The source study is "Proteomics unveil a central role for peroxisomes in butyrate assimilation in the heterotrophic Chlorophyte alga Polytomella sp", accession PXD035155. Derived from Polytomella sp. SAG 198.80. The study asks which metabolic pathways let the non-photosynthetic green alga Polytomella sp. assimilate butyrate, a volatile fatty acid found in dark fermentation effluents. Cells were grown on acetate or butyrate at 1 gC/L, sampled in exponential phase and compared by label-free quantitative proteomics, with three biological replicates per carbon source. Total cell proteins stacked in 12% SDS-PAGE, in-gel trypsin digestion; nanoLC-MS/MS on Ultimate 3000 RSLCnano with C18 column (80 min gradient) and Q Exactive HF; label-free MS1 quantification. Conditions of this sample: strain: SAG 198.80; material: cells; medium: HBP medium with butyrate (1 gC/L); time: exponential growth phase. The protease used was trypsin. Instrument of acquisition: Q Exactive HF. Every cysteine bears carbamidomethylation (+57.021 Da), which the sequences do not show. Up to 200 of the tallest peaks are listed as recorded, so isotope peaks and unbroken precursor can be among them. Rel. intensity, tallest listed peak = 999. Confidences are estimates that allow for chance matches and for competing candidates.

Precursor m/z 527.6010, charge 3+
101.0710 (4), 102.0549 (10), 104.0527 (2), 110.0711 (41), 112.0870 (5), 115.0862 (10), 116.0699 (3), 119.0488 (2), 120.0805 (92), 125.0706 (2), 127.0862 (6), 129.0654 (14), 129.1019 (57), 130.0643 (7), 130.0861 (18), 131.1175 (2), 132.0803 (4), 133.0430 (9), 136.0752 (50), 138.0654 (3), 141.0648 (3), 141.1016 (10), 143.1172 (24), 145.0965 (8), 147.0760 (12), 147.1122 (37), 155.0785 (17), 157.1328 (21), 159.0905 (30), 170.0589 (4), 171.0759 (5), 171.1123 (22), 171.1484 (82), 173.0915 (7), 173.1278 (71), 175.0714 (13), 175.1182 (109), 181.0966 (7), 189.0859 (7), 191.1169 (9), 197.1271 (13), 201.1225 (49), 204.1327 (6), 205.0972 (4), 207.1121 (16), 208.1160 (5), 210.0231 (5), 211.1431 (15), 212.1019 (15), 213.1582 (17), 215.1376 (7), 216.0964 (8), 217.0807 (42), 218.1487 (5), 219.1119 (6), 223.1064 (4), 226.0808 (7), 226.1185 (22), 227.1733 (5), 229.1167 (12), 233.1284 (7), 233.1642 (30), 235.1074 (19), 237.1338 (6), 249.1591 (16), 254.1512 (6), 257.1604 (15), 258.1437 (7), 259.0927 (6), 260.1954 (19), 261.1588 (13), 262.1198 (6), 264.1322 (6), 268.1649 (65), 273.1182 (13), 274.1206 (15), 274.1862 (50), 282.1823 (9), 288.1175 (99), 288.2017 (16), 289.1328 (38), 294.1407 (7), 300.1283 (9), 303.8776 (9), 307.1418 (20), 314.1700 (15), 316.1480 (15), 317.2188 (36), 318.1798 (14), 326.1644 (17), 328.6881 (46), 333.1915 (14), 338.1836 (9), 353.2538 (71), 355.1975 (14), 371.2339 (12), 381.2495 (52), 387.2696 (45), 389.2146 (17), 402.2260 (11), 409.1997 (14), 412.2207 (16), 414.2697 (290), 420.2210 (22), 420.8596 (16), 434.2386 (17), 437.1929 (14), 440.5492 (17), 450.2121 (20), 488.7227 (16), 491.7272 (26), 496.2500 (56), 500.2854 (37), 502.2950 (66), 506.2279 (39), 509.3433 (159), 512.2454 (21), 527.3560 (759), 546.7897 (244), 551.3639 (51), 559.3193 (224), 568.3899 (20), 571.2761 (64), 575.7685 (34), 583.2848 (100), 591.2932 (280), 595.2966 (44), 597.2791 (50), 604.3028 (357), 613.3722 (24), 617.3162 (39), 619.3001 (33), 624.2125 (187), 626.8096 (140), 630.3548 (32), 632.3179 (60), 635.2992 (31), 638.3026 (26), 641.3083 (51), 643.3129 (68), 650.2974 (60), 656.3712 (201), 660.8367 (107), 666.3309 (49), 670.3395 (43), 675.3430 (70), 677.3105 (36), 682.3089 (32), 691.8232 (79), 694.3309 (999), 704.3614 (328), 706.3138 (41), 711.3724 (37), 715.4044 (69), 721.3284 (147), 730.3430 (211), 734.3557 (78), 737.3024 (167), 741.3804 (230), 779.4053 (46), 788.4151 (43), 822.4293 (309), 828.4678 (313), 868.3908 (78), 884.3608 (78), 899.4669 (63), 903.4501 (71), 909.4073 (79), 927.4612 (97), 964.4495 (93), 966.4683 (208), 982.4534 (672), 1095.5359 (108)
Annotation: y1 175.1182, y4 450.2121, y5 597.2791, y6 694.3309, y7 822.4293, y8 982.4534, y8++ 491.7272, y9 1095.5359, y11++ 641.3083, y12++ 691.8232, y13++ 741.3804, b12++ 675.3430, y6-NH3 677.3105, y8-H2O 964.4495, b3-H2O 282.1823, b12-H2O++ 666.3309, a2 171.1484, internal TDA 288.1175, internal VTD 316.1480, imm. M 104.0527, imm. R-NH3 112.0870, imm. F 120.0805, imm. C(cam) 133.0430
Top candidate: VVTDALCKPFSMGR
ID confidence: confident, 99%
Modifications: only the fixed ones; Elemental formula: C68H113N19O20S2; Calculated monoisotopic mass: 1579.7851 Da; Precursor mass error: -2.5 ppm; Cleavages seen: 11 of 13; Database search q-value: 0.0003; Protein: Glycerol-3-phosphate acyltransferase, chloroplastic (PPAR00522_LOCUS18372, A0A7S0YPF3); Order not fixed by the main ion series: D4-A5, S11-M12